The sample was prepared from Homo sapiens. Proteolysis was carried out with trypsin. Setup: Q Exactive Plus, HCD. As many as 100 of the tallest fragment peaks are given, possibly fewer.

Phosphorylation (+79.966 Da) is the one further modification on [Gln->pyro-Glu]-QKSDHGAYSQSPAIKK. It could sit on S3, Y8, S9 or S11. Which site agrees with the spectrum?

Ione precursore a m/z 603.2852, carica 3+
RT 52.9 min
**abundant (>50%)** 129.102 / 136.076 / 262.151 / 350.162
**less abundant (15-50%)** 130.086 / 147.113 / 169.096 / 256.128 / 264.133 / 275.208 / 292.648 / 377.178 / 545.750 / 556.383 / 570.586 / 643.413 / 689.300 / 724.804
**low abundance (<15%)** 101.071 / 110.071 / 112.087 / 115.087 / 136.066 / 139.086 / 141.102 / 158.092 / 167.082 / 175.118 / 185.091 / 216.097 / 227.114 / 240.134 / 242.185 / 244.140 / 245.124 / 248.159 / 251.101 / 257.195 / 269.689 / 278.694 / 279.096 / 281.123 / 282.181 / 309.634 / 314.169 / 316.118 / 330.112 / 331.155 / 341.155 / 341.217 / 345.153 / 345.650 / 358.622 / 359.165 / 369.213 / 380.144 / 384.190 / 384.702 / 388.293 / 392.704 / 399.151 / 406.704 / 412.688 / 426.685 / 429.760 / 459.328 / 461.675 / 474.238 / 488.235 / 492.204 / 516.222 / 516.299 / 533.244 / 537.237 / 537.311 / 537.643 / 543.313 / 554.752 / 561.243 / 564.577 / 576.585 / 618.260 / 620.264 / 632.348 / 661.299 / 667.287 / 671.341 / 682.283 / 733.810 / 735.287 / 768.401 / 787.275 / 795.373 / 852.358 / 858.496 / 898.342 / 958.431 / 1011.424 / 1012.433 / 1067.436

Position of the modification: S3. Written out: [Gln->pyro-Glu]-QKS[Phospho]DHGAYSQSPAIKK. ion(s): b5++ at 330.112, b6++ at 358.622 and b7+ at 787.275 | fits: S3 | does not fit: Y8. The signal assigned to b5++ at 330.112, b6++ at 358.622 and y8+ at 858.496 is compatible with S3 and not with S9. There is a fit between b6++ at 358.622, y6+ at 643.413 and y8+ at 858.496 and S3, and none between b6++ at 358.622, y6+ at 643.413 and y8+ at 858.496 and S11.

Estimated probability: 99%
Ions assigned:
101.071  Q immonium
110.071  H immonium
129.102  y1-H2O+
130.086  y1-NH3+
136.076  Y immonium
147.113  y1+
240.134  b2+
256.128  internal SPA
257.195  y2-H2O+
275.208  y2+
278.694  y5++
281.123  b5-H3PO4++
282.181  internal PAI
309.634  b6-H3PO4++
330.112  b5++
345.153  b7-H3PO4++
358.622  b6++
369.213  internal SPAI
384.190  internal QSPA
388.293  y3+
426.685  b8-H3PO4++
429.760  y8++
459.328  y4+
556.383  y5+
561.243  b5-H3PO4+
618.260  b6-H3PO4+
643.413  y6+
689.300  b7-H3PO4+
787.275  b7+
852.358  b8-H3PO4+
858.496  y8+